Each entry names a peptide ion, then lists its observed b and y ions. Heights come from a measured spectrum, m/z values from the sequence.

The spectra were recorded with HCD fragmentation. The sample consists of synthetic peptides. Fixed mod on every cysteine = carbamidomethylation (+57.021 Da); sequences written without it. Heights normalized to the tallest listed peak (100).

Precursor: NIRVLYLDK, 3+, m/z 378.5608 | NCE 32
147.113 100 y1
188.116 1 y3++
192.621 4 b3++
228.134 3 b2
262.140 91 y2
269.647 4 y4++
375.224 51 y3
384.235 29 b3
453.774 10 y7++
483.304 18 b4
494.285 1 b8++
510.316 5 y8++
538.287 41 y4
596.388 9 b5
651.371 3 y5
750.440 1 y6
759.451 2 b6

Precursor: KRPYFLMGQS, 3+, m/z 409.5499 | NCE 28
106.050 79 y1
285.203 17 b2
346.698 28 b5++
403.240 94 b6++
468.760 31 b7++
497.271 17 b8++
545.319 18 b4
561.300 7 b9++
692.388 60 b5
805.472 100 b6
936.512 12 b7
993.534 11 b8

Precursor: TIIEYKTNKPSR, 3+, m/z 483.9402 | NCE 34
175.119 6 y1
180.106 1 y3++
215.139 45 b2
262.151 2 y2
301.174 1 y5++
328.223 2 b3
351.698 3 y6++
359.204 31 y3
415.746 18 y7++
487.299 9 y4
497.277 61 y8++
561.799 40 y9++
601.342 17 y5
618.341 100 y10++
674.883 4 y11++
702.389 51 y6
830.484 16 y7
993.548 18 y8
1122.590 4 y9

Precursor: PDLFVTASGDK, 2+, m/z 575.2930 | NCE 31
147.113 8 y1
213.087 100 b2
262.140 2 y2
319.161 7 y3
326.171 61 b3
406.193 14 y4
469.253 1 y9++
473.239 20 b4
477.230 16 y5
572.308 7 b5
578.278 56 y6
673.356 2 b6
677.346 66 y7
744.393 2 b7
824.415 65 y8
937.499 43 y9
1003.473 1 b10
1052.526 39 y10

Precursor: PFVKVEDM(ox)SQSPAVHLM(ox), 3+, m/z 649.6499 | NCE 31
166.053 9 y1
245.128 43 b2
279.137 13 y2
342.181 35 y6++
344.197 16 b3
385.697 9 y7++
408.219 7 b7++
416.196 37 y3
472.292 4 b4
481.736 10 b8++
493.242 7 y9++
515.265 10 y4
525.252 13 b9++
566.760 4 y10++
571.360 4 b5
586.302 12 y5
589.282 12 b10++
632.798 14 b11++
683.354 100 y6
700.403 8 b6
770.387 77 y7
802.376 6 y14++
815.430 9 b7
834.906 2 b15++
851.911 13 y15++
891.448 1 b16++
898.445 12 y8
925.445 12 y16++
962.465 9 b8
985.477 14 y9
1049.497 10 b9
1177.556 1 b10
1264.588 2 b11

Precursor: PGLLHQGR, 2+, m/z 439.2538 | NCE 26
155.081 38 b2
175.119 14 y1
232.140 10 y2
249.133 8 y4++
268.166 64 b3
305.675 9 y5++
360.199 39 y3
362.217 27 y6++
381.250 19 b4
390.727 65 y7++
497.258 100 y4
518.309 19 b5
610.342 72 y5
646.367 3 b6
723.426 23 y6
780.448 46 y7

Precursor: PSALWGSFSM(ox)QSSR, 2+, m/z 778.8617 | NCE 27
175.119 13 y1
185.092 22 b2
256.129 70 b3
349.183 10 y3
369.213 74 b4
555.293 33 b5
612.314 18 b6
711.309 19 y6
858.377 14 y7
945.409 32 y8
1002.431 100 y9
1188.510 72 y10
1301.594 11 y11

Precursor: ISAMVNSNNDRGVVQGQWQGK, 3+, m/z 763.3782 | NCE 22
201.123 20 b2
204.134 10 y2
272.160 13 b3
403.201 14 b4
502.269 10 b5
703.344 15 b7
703.352 15 y6
793.391 9 b15++
793.395 9 y14++
836.911 41 y15++
893.933 100 y16++
943.467 76 y17++
1008.987 38 y18++
1044.506 65 y19++
1088.022 58 y20++

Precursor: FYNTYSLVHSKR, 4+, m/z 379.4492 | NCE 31
175.119 44 y1
195.627 1 y3++
264.156 81 y4++
276.168 2 y7+++
303.214 7 y2
311.139 38 b2
313.690 62 y5++
370.232 24 y6++
390.246 63 y3
413.748 100 y7++
425.182 20 b3
495.280 6 y8++
526.230 13 b4
527.305 91 y4
626.373 49 y5
739.457 4 y6
826.489 3 y7

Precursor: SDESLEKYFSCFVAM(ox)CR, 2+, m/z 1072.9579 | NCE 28
175.119 17 y1
332.109 18 b3
335.150 17 y2
419.141 30 b4
482.185 18 y3
532.225 25 b5
553.222 47 y4
652.291 19 y5
661.268 54 b6
742.828 37 y11++
789.362 19 b7
799.359 23 y6
807.349 25 y12++
832.369 6 b14++
863.891 13 y13++
907.407 35 y14++
952.426 80 b8
959.390 32 y7
971.928 100 y15++
1046.422 71 y8
1099.494 44 b9
1186.526 7 b10
1193.490 90 y9
1356.553 95 y10
1484.648 27 y11
1592.694 9 b13
1613.691 6 y12

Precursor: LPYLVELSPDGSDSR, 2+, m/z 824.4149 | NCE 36
175.119 10 y1
211.144 43 b2
262.151 92 y2
367.159 1 y7++
374.207 100 b3
377.178 2 y3
464.210 1 y4
487.292 19 b4
521.231 95 y5
586.360 5 b5
636.258 15 y6
715.403 7 b6
733.311 39 y7
820.343 33 y8
933.427 36 y9
1062.470 49 y10
1161.538 39 y11
1274.622 20 y12
1437.686 14 y13
1534.738 2 y14

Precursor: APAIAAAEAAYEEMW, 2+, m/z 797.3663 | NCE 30
169.097 8 b2
205.097 100 y1
240.134 11 b3
336.138 50 y2
353.218 21 b4
424.255 21 b5
465.180 4 y3
495.293 30 b6
566.330 21 b7
594.223 2 y4
695.372 40 b8
766.409 55 b9
837.446 79 b10
1000.510 24 b11
1129.552 18 b12
1258.595 16 b13
1389.635 4 b14

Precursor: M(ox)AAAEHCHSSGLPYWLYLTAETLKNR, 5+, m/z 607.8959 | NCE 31
175.119 4 y1
219.080 6 b2
254.149 1 y6+++
289.162 6 y2
290.117 3 b3
361.154 1 b4
380.719 3 y6++
403.559 2 y10+++
416.238 12 y7++
417.257 9 y3
423.510 2 b12+++
466.762 52 y8++
490.197 1 b5
506.192 4 b9++
523.304 61 y9++
530.341 6 y4
578.219 38 b11++
589.986 4 y14+++
604.835 100 y10++
627.255 2 b6
631.389 14 y5
634.761 85 b12++
661.377 48 y11++
683.287 20 b13++
754.417 20 y12++
760.431 17 y6
764.819 46 b14++
831.468 20 y7
835.949 2 y13++
857.859 14 b15++
884.475 4 y14++
914.401 2 b16++
932.516 32 y8
1045.600 8 y9
1208.663 5 y10
1268.515 12 b12